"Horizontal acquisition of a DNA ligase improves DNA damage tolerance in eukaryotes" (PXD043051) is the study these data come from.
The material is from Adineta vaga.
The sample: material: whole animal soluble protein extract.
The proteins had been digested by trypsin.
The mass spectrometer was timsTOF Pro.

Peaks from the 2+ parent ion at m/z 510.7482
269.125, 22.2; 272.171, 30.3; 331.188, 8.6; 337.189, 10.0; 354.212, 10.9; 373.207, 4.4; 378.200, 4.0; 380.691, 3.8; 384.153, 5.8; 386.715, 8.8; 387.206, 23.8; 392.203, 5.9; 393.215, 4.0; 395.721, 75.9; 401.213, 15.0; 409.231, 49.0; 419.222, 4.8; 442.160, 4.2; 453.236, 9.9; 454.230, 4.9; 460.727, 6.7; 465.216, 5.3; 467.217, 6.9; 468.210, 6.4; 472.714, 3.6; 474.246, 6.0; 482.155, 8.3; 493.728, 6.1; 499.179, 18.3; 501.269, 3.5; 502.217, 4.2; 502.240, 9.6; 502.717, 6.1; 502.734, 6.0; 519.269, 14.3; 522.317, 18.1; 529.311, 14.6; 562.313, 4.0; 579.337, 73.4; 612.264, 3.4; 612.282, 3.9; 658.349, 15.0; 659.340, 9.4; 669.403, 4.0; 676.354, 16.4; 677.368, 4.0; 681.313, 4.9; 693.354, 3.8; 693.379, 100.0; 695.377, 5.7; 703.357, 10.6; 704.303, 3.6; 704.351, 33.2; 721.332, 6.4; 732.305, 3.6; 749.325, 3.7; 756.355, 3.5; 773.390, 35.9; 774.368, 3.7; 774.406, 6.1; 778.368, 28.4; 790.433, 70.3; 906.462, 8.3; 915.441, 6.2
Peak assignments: int PNG = 269.125, y2 = 272.171, int DPNG = 384.153, y7-NH3^2+ = 387.206, y3-NH3 = 392.203, y7^2+ = 395.721, y3 = 409.231, b4 = 442.160, y8^2+ = 453.236, b5-NH3 = 482.155, b5 = 499.179, precursor-NH3^2+ = 502.240, int PNGIH = 519.269, y4 = 522.317, y5-NH3 = 562.313, y5 = 579.337, b6 = 612.264, y6-NH3 = 676.354, y6 = 693.379, a7 = 721.332, b7-NH3 = 732.305, b7 = 749.325, y7 = 790.433
ID: DDPNGIHPR
Probability correct: 99%
Next best: -
Calculated mass: 1019.4785 Da
Matched intensity: 63%
Cleavages seen: 7 of 8
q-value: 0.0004
Precursor neutral mass: 1019.482 Da
Stretches of unproven order: P8-R9